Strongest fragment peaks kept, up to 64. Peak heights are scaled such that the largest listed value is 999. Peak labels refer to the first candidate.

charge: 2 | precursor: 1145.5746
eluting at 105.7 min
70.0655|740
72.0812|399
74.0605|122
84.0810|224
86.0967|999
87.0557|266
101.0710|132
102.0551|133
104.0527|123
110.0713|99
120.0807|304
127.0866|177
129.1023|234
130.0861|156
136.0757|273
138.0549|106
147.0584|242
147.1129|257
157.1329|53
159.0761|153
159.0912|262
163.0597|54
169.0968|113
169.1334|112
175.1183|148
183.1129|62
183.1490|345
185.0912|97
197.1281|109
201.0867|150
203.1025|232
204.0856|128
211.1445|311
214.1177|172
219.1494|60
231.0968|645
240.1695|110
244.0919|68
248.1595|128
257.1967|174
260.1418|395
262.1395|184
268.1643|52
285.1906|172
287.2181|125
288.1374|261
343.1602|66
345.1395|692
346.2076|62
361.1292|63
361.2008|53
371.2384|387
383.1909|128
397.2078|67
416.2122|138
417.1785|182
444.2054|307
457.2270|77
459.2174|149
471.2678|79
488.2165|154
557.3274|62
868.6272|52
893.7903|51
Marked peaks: 147.1129 -> y1, 346.2076 -> y3, 288.1374 -> b2, 417.1785 -> b3, 488.2165 -> b4, 129.1023 -> y1-H2O, 130.0861 -> y1-NH3, 147.0584 -> a1, 260.1418 -> a2, 72.0812 -> Imm-V, 74.0605 -> Imm-T, 84.0810 -> Imm-K-NH3, 86.0967 -> Imm-L/I, 101.0710 -> Imm-Q, 102.0551 -> Imm-E, 104.0527 -> Imm-M
Proposed sequence: C(+71.04)IEALDELASLQVTMQQAQK
Probability: 0.90
Modifications: propionamide on C1
Backbone bonds with an ion: 5 of 19
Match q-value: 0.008
Measured neutral mass: 2289.135 Da
Stretches of unproven order: C1-I2, L5-Q17, A18-Q19

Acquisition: Organism of origin: Homo sapiens. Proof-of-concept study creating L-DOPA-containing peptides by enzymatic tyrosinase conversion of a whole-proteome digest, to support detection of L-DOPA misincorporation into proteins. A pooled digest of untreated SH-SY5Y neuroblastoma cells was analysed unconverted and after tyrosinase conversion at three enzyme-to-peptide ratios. Sample details: strain: SH-SY5Y; material: cell lysate tryptic digest (pooled, untreated cells); treatment: none (unconverted control digest); dose: none. The enzyme used for digestion was trypsin. Note that the instrument was Q Exactive.